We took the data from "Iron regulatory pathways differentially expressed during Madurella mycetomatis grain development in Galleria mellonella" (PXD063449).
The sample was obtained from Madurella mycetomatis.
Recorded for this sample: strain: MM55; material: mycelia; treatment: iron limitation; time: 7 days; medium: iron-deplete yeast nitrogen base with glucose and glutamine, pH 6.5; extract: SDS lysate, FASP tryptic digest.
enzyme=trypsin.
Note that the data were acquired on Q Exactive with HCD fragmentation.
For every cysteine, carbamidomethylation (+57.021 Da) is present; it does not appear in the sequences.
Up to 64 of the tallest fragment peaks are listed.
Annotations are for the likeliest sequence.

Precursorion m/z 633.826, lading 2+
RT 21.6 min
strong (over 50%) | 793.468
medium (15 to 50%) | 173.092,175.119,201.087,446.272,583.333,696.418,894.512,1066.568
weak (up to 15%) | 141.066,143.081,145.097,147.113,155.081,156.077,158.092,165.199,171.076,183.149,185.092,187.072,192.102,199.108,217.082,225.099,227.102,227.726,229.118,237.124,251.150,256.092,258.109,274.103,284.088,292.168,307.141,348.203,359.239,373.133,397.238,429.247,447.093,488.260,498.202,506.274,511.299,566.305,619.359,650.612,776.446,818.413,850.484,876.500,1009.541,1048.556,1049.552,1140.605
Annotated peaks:
| m/z | ion |
|---|---|
| 158.092 | y1-NH3 |
| 173.092 | a2 |
| 175.119 | y1 |
| 187.072 | internal-EG |
| 199.108 | internal-TP |
| 201.087 | b2 |
| 217.082 | internal-DT |
| 225.099 | internal-HS |
| 251.150 | internal-LH |
| 256.092 | internal-GDT-H2O |
| 258.109 | b3 |
| 274.103 | internal-GDT |
| 348.203 | internal-PLH |
| 359.239 | y3 |
| 373.133 | b4 |
| 397.238 | y7++ |
| 429.247 | y4-NH3 |
| 446.272 | y4 |
| 506.274 | internal-PLHSA |
| 566.305 | y5-NH3 |
| 583.333 | y5 |
| 619.359 | internal-PLHSAI |
| 696.418 | y6 |
| 776.446 | y7-NH3 |
| 793.468 | y7 |
| 876.500 | y8-H2O |
| 894.512 | y8 |
| 1009.541 | y9 |
| 1048.556 | y10-H2O |
| 1049.552 | y10-NH3 |
| 1066.568 | y10 |
Sequence: AEGDTPLHSAIR - 99%
Modifications: none | Calculated monoisotopic mass: 1265.6364 Da | Matched intensity: 78% | Bonds covered: 9 of 11 | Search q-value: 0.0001 | Source protein: Ankyrin repeat domain-containing protein 1 (MMYC01_203871, A0A175W7L1) | Protein's organism: Madurella mycetomatis | Order taken from the database: A1-E2, A10-I11